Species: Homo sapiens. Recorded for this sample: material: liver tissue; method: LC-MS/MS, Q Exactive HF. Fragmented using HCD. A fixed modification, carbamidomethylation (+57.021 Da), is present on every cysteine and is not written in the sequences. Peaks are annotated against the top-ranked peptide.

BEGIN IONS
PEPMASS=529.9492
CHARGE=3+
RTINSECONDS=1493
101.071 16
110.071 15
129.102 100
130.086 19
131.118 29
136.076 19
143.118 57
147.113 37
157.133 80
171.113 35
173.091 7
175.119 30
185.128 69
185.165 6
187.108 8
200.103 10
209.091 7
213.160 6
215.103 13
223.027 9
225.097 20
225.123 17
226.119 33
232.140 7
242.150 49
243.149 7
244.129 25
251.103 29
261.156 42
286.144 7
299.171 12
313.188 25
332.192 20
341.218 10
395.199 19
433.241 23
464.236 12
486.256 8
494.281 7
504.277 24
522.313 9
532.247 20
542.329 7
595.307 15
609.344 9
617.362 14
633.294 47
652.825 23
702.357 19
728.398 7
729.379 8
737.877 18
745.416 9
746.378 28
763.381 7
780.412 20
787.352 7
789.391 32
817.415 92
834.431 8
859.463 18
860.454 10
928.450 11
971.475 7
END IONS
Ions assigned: 147.11 = y1, 261.16 = y2, 332.19 = y3, 433.24 = y4, 504.28 = y5, 617.36 = y6, 745.42 = y7, 859.46 = y8, 494.28 = y9(2+), 595.31 = y11(2+), 652.83 = y12(2+), 702.36 = y13(2+), 737.88 = y14(2+), 185.13 = b2, 486.26 = b5, 729.38 = b7, 971.48 = b9, 129.10 = y1-H2O, 130.09 = y1-NH3, 244.13 = y2-NH3, 728.40 = y7-NH3, 157.13 = a2, 101.07 = imm. Q
Putative peptide: IAVDSDKNQLATANK
Est. probability: 0.99
Formula: C66H114N20O25; Calculated mass: 1586.8264 Da; Explained intensity: 43%; Protein: Peroxisomal bifunctional enzyme (EHHADH, Q08426); Position in protein: 324-338
Probably mixed in: LQALTGNEGR [z=2] - 175.12 = y1, 232.14 = y2, 242.15 = b2, 313.19 = b3, 532.25 = y5, 633.29 = y6, 746.38 = y7, 817.42 = y8